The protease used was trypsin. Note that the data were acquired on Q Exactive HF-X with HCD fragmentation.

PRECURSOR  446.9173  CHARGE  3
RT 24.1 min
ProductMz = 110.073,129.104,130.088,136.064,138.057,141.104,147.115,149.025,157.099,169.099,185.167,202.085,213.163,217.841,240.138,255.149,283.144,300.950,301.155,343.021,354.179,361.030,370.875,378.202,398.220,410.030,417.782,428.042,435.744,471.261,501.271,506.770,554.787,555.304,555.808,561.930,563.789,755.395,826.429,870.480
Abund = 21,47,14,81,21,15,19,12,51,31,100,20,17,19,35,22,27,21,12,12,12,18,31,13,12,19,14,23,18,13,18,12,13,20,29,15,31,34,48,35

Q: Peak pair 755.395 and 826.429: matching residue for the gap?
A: Here the gap is 71.034, a match for alanine (A) with its residue mass of 71.037.

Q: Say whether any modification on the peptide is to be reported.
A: No reportable modification.

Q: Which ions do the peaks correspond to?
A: y1 +K = 147.115 | y3 +NH = 398.220 | y6 +TQQ = 755.395 | y6^2 = 378.202 | y7 +A = 826.429 | y9^2 +SV = 506.770 | y11^2 +GG = 563.789 | b2 +IV = 213.163 | y1-18 = 129.104 | y1-17 = 130.088 | y11-18^2 = 554.787 | a2 = 185.167 | GGS internal = 202.085 | ATQ-18 internal = 283.144 | ATQ internal = 301.155 | imm(H) = 110.073

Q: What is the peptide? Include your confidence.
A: {"IVGGSVATQQNHK": "99%"}

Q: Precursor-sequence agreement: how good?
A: Calc. m/z 446.9090, error +18.6 ppm.